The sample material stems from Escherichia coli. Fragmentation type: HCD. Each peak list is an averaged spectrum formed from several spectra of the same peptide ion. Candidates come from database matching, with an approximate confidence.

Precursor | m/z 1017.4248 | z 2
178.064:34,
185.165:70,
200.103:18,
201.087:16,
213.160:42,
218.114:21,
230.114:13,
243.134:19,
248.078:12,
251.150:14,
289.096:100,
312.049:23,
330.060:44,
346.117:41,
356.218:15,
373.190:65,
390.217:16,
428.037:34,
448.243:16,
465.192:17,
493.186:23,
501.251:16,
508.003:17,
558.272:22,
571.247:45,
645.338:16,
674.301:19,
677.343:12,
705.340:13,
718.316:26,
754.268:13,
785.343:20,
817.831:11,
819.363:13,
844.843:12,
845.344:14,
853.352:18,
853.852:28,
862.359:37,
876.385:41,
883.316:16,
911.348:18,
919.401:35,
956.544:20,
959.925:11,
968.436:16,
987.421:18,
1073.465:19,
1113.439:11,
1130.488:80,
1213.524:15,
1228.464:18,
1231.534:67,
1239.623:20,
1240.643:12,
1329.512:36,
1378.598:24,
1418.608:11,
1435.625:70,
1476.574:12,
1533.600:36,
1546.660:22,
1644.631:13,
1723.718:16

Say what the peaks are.
* 218.114 = y2
* 571.247 = y5
* 718.316 = y6
* 819.363 = y7
* 876.385 = y8
* 1228.464 = y11
* 1329.512 = y12
* 1476.574 = y13
* 1533.600 = y14
* 911.348 = y16++
* 213.160 = b2
* 373.190 = b3
* 501.251 = b4
* 558.272 = b5
* 705.340 = b6
* 200.103 = y2-H2O
* 201.087 = y2-NH3
* 987.421 = y9-NH3
* 1073.465 = y10-H3PO4
* 1130.488 = y11-H3PO4
* 1231.534 = y12-H3PO4
* 1378.598 = y13-H3PO4
* 1435.625 = y14-H3PO4
* 1644.631 = y15-NH3
* 1723.718 = y16-H3PO4
* 862.359 = y16-H3PO4++
* 185.165 = a2
* 677.343 = a6
* 968.436 = prec-H3PO4++
* 289.096 = internal C(cam)Q
* 346.117 = internal C(cam)QG
* 493.186 = internal C(cam)QGF

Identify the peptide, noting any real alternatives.
VIC(cam)QGFTGS(ph)QGTFHSEQA (99%)

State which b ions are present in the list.
b2, b3, b4, b5 and b6.